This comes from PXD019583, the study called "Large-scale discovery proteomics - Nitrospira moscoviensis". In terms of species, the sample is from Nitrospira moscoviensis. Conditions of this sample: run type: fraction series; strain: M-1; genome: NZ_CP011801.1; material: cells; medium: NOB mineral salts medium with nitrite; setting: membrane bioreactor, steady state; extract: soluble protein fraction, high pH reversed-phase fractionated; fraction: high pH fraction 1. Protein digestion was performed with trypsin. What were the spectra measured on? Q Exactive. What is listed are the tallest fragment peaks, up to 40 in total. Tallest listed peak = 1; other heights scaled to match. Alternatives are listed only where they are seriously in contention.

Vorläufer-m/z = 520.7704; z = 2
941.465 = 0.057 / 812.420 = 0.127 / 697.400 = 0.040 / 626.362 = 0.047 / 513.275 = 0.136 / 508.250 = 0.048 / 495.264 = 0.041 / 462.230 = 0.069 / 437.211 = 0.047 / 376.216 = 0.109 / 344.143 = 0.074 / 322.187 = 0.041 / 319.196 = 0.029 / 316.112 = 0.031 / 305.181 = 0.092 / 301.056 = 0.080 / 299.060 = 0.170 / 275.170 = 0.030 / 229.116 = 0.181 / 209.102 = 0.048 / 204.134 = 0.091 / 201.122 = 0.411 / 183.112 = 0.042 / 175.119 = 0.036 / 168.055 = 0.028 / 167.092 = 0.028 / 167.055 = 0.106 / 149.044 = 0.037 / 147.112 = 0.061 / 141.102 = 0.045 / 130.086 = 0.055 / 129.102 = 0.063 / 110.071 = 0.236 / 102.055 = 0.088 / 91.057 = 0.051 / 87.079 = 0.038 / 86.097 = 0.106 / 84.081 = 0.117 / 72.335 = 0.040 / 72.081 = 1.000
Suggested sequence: VEDALH(cam)ATK - very low, 35%
Precursor neutral mass: 1039.526 Da
Annotated peaks: immonium V 72.08; immonium K-NH3 84.08; immonium L/I 86.10; immonium E 102.06; immonium H 110.07; y(1)-H2O 129.10; y(1)-NH3 130.09; y(1) 147.11; a(2) 201.12; b(2) 229.12; internal EDA 316.11; y(3) 319.20; b(3) 344.14; y(8)-H2O++ 462.23; y(4)-H2O 495.26; y(4) 513.28; y(5) 626.36; y(6) 697.40; y(7) 812.42; y(8) 941.47